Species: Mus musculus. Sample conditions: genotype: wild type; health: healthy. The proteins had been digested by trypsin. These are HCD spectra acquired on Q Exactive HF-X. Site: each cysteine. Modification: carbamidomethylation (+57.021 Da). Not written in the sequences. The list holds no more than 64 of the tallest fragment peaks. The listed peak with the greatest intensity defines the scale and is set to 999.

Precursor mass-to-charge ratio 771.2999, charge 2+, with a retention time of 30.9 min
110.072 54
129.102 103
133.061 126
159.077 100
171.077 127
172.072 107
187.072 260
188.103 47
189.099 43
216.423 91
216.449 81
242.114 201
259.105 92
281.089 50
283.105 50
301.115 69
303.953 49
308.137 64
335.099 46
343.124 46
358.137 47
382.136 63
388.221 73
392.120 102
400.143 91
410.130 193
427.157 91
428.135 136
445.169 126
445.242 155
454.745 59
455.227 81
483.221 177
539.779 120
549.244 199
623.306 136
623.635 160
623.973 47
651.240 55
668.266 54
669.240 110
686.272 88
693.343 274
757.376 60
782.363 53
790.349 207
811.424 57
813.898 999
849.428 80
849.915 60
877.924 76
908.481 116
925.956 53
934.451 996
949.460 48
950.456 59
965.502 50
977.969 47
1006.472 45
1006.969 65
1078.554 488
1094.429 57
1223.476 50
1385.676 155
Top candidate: HADNCAGPDGVEGEN (likely, 75%)
Neutral mass: 1540.585 Da
Annotated peaks:
133.061	y1
669.240	b6
1094.429	b11
1223.476	b12
301.115	y3-18
651.240	b6-18
110.072	immonium H